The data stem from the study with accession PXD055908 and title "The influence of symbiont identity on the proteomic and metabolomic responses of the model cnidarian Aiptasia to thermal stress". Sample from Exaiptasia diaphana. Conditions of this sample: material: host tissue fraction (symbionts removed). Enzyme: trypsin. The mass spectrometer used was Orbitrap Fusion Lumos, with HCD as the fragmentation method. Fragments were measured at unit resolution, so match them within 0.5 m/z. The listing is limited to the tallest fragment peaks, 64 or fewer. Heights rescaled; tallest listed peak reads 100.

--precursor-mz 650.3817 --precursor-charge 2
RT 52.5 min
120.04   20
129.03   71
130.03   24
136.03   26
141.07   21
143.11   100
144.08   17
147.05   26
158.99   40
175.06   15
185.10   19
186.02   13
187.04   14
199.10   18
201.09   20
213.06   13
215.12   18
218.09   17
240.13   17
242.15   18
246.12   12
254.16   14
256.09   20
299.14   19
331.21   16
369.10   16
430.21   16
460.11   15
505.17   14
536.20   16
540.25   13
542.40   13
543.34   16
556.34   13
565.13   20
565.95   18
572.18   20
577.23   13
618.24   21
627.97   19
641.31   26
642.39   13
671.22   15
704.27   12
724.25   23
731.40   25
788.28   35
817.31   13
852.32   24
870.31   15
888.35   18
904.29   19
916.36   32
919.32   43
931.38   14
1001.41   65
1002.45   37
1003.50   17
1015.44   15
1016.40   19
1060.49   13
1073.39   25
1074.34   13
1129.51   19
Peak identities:
mz,ion
129.03,y_1-H2O
143.11,a_1
147.05,y_1
201.09,y_2-NH3
218.09,y_2
299.14,b_2
331.21,y_3
430.21,y_4
543.34,y_5
870.31,b_7
1001.41,y_9
1002.45,y_9 iso1
1129.51,y_10
Best match: [Carbamidomethyl]-LKDVEDIVIAK
Certainty: good
Next best: none in contention
Elemental formula: C58H102N14O19
Calculated monoisotopic mass: 1298.7446 Da
Precursor error: +3.3 ppm
Matched intensity: 31%
Cleavages seen: 7 of 10
Protein match: Protein disulfide-isomerase (A0A913YKW8)
Observed mass: 1298.749 Da
Order not fixed by the main ion series: D3-D6